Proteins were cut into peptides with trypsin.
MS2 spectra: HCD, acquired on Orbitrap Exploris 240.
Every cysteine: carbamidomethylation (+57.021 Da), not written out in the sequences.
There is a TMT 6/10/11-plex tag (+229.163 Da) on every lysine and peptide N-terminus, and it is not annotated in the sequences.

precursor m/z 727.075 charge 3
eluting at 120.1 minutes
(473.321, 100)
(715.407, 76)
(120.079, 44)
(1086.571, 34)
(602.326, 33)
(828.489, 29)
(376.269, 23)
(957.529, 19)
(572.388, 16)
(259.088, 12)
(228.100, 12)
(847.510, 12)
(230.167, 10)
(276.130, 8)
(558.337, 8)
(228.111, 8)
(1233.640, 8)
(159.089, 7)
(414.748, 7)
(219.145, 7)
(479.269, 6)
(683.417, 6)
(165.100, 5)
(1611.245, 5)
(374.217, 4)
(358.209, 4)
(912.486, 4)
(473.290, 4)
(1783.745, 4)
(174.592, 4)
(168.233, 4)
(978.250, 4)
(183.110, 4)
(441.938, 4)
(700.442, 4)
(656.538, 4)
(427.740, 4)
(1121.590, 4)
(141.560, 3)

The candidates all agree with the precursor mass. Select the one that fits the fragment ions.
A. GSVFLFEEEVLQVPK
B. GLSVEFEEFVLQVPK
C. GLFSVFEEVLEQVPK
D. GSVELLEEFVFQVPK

Result: D, GSVELLEEFVFQVPK. Ion types: b and y; matched: 6 for A, 5 for B, 4 for C and 12 for D.

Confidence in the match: near certain
Ion assignments: 376.269 -> y1, 473.321 -> y2, 572.388 -> y3, 700.442 -> y4, 847.510 -> y5, 374.217 -> b2, 602.326 -> b4, 715.407 -> b5, 828.489 -> b6, 957.529 -> b7, 1086.571 -> b8, 1233.640 -> b9, 683.417 -> y4-NH3, 259.088 -> internal EE, 276.130 -> internal FQ, 120.079 -> Imm-F, 230.167 -> tag ion